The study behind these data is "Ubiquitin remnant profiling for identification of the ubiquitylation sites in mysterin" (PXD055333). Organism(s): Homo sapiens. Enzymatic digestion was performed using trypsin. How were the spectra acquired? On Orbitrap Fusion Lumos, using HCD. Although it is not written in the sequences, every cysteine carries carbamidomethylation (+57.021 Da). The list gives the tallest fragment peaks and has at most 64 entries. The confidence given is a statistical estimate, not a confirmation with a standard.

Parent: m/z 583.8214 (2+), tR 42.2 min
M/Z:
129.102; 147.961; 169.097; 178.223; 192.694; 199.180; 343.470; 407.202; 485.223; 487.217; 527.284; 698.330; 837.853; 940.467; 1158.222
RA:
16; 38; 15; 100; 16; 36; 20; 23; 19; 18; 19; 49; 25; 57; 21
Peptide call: ILK(gg)YQTMR
Assignment confidence: 99%
Mods: a diglycine remnant of ubiquitin on K3
Mass error: +0.4 ppm
Intensity explained: 39%
Backbone bonds with an ion: 4 of 7
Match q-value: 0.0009
From protein: Centrosomal protein of 78 kDa (CEP78, Q5JTW2)
Protein positions: 199-206
Measured neutral mass: 1165.628 Da
Stretches of unproven order: Y4-Q5, T6-R8
Peak annotations: y3+ (407.20); y5+ (698.33); y6+ (940.47); y7++ (527.28); a2+ (199.18)